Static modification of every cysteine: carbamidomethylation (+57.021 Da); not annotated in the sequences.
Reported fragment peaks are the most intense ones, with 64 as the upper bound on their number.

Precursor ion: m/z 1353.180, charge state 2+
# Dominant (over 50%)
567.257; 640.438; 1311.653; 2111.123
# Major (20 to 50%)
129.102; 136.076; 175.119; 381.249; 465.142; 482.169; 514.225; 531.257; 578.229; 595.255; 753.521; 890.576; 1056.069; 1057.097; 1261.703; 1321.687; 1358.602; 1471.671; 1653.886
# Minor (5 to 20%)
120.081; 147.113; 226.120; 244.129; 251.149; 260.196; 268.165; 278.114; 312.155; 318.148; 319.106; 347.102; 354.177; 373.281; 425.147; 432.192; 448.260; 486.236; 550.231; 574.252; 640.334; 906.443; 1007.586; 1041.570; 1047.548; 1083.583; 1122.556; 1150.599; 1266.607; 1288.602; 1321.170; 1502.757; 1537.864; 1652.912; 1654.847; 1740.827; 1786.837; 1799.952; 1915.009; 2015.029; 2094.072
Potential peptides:
1. YNM[+15.9949]GLPVDFDQYNELHLPAVILK (confidence 99%)
Mods: oxidation on M3; Molecular formula: C125H189N29O36S; Matched intensity: 61%; Protein: Rho GTPase-activating protein 1 (ARHGAP1, Q07960); Residues: 297-319
Peak annotations: y6 640.438 | y18 2111.123 | a5 567.257 | y18²⁺ 1056.069 | b5 595.255 | y7 753.521 | b4-NH3 465.142 | y8 890.576 | y1-H2O 129.102 | b5-CH4SO 531.257 | b4 482.169 | int. LPAV 381.249 | imm. Y 136.076 | b5-NH3 578.229 | y3 373.281 | y15 1799.952 | y13 1537.864 | int. GLP 268.165 | y1 147.113 | y16 1915.009 | int. PVDFD 574.252 | b2 278.114 | int. NM[+15.9949]GL 432.192 | imm. F 120.081 | int. PVD 312.155 | b3 425.147 | int. M[+15.9949]GL 318.148 | int. NM[+15.9949]G 319.106 | int. LH 251.149 | y18-NH3²⁺ 1047.548 | y2 260.196 | y18-NH3 2094.072 | y14 1652.912

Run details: In terms of species, the sample is from Homo sapiens. Recorded for this sample: run type: fraction series; strain: HEK293; material: cells; dose: 250 µg peptide; fraction: 03. Cleavage enzyme: trypsin. These are HCD spectra.